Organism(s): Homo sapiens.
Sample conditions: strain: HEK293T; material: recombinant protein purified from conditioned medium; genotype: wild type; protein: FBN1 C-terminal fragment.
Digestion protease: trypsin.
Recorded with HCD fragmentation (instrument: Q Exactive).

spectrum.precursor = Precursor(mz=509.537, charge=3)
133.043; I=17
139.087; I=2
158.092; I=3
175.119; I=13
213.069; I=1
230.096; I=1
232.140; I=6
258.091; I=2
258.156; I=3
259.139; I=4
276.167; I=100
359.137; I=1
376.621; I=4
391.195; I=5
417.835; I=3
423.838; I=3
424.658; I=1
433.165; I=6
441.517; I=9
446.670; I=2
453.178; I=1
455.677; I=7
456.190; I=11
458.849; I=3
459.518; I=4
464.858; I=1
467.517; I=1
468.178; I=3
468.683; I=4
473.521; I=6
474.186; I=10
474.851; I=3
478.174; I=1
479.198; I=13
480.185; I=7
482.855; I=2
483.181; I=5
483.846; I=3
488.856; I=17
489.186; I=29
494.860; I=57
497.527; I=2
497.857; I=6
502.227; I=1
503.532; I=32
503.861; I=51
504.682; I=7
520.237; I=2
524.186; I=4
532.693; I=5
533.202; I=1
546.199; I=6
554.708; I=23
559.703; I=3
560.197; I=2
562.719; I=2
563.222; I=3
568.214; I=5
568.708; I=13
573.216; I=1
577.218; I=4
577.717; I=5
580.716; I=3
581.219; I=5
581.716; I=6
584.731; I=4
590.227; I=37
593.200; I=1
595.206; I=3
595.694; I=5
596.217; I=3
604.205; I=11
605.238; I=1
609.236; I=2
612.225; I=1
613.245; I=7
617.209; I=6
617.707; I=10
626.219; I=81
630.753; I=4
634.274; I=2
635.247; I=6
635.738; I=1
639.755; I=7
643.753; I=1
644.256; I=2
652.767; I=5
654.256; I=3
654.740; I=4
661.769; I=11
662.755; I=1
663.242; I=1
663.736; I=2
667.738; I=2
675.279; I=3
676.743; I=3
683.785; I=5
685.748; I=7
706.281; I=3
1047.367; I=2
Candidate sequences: no reliable match
Neutral mass: 1525.589 Da